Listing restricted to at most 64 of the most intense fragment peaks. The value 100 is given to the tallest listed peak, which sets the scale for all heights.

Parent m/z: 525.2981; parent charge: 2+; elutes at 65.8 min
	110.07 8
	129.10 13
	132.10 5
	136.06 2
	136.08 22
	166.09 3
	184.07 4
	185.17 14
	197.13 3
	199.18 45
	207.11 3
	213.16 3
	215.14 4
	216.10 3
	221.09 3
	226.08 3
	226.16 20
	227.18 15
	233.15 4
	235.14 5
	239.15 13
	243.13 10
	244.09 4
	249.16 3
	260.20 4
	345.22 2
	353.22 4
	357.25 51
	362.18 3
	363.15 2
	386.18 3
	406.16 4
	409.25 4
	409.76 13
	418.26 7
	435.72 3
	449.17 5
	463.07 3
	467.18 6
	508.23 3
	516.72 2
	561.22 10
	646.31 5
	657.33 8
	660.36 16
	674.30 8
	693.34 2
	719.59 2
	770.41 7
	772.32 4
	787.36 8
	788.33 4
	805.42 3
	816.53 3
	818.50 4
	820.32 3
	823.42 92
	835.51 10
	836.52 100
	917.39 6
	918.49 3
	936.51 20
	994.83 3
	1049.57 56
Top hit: ILYSTDPKL [99%]
PTMs: none | Chemical formula: C49H80N10O15 | Theoretical neutral mass: 1048.5805 Da | Intensity explained: 40% | Bonds covered: 6 of 8 | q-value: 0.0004 | From protein: Deoxynucleoside triphosphate triphosphohydrolase SAMHD1 (SAMHD1, Q9Y3Z3) | Location: 430-438 | Measured neutral mass: 1048.582 Da | Order not fixed by the main ion series: S4-D6
Peak annotations: 823.42 y7, 357.25 y3, 199.18 a2, 136.08 Y immonium, 936.51 y8, 660.36 y6, 227.18 b2, 467.18 internal-YSTD, 132.10 y1, 260.20 y2, 805.42 y7-H2O, 918.49 b8, 693.34 b6

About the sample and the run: organism=Homo sapiens. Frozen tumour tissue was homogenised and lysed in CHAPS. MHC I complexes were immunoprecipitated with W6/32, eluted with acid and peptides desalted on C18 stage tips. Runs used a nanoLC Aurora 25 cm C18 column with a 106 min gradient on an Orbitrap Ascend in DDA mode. Sample details: material: primary tumor tissue (colon); clinical group: mucinous adenocarcinoma; extract: HLA class I peptides (W6/32 immunoprecipitation). Protease treatment was omitted before the peptides were measured. The instrument used was Orbitrap Ascend.